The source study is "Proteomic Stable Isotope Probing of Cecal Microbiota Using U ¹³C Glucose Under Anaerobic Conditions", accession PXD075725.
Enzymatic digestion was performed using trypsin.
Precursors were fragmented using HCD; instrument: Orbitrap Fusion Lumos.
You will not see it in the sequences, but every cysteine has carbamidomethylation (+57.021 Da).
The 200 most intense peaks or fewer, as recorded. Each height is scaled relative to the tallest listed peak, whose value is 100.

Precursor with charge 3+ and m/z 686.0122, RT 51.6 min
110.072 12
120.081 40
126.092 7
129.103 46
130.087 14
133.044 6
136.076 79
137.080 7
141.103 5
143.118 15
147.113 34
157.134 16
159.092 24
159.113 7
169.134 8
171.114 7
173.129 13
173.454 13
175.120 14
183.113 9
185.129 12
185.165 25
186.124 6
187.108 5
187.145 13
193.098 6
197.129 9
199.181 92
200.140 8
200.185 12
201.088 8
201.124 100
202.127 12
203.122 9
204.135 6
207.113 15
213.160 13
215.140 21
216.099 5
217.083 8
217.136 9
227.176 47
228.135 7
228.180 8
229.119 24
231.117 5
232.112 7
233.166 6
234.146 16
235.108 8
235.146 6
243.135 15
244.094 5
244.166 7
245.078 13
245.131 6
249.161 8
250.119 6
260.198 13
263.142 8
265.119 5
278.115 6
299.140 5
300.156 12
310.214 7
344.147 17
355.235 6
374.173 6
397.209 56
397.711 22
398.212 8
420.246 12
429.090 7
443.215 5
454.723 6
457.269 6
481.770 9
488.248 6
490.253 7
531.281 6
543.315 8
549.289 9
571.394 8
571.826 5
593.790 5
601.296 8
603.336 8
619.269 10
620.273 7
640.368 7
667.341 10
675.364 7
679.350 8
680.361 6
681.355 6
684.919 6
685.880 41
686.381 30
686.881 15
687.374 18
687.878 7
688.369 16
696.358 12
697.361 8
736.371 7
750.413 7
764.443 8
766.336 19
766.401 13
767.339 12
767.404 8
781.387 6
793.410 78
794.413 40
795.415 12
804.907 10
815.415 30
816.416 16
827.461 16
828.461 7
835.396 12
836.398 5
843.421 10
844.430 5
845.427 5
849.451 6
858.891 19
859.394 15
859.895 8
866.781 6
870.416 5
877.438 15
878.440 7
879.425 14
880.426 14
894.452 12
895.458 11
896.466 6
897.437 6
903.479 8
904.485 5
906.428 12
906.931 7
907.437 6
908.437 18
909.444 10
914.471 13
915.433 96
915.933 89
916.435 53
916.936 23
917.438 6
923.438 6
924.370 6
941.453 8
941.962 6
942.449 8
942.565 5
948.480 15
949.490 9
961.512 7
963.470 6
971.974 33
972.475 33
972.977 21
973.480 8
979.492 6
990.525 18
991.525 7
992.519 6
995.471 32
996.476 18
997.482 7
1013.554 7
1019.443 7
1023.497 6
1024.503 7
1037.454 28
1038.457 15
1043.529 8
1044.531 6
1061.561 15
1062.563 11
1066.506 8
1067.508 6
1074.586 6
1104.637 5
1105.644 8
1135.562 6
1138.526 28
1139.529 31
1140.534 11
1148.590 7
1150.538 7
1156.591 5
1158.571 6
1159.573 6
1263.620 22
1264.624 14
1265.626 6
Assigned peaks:
* 120.081 = immonium F
* 129.103 = y_1-H2O
* 130.087 = y_1-NH3
* 136.076 = immonium Y
* 137.080 = immonium Y iso1
* 147.113 = y_1
* 159.113 = internal-SV-CO
* 173.129 = internal-LS-CO
* 183.113 = internal-LS-H2O
* 187.108 = internal-SV
* 199.181 = a_2
* 200.185 = a_2 iso1
* 201.124 = internal-LS
* 202.127 = internal-LS iso1
* 207.113 = internal-YA-CO
* 217.083 = internal-ES
* 217.136 = internal-PF-CO
* 227.176 = b_2
* 228.180 = b_2 iso1
* 234.146 = y_2
* 235.108 = internal-YA
* 245.078 = internal-ED
* 245.131 = internal-PF
* 374.173 = internal-PFE
* 397.209 = y_7++
* 397.711 = y_7++ iso1
* 398.212 = y_7++ iso2
* 420.246 = y_4
* 454.723 = y_8++
* 531.281 = b_9++
* 549.289 = y_5
* 696.358 = y_6
* 697.361 = y_6 iso1
* 793.410 = y_7
* 794.413 = y_7 iso1
* 795.415 = y_7 iso2
* 827.461 = b_7
* 828.461 = b_7 iso1
* 858.891 = y_15++
* 859.394 = y_15++ iso1
* 859.895 = y_15++ iso2
* 906.428 = y_16-H2O++
* 906.931 = y_16-H2O++ iso1
* 907.437 = y_16-H2O++ iso2
* 908.437 = y_8
* 909.444 = y_8 iso1
* 915.433 = y_16++
* 915.933 = y_16++ iso1
* 916.435 = y_16++ iso2
* 916.936 = y_16++ iso3
* 963.470 = y_17-NH3++
* 971.974 = y_17++
* 972.475 = y_17++ iso1
* 972.977 = y_17++ iso2
* 973.480 = y_17++ iso3
* 990.525 = b_8
* 991.525 = b_8 iso1
* 995.471 = y_9
* 996.476 = y_9 iso1
* 997.482 = y_9 iso2
* 1061.561 = b_9
* 1062.563 = b_9 iso1
* 1066.506 = y_10
* 1067.508 = y_10 iso1
* 1148.590 = b_10
* 1263.620 = b_11
* 1264.624 = b_11 iso1
* 1265.626 = b_11 iso2
Top hit: ILLSREDYASDPFESVSK, 99%
Mods: none | Molecular formula: C91H142N22O32 | Precursor mass error: -0.6 ppm | Intensity explained: 54% | Precursor neutral mass: 2055.015 Da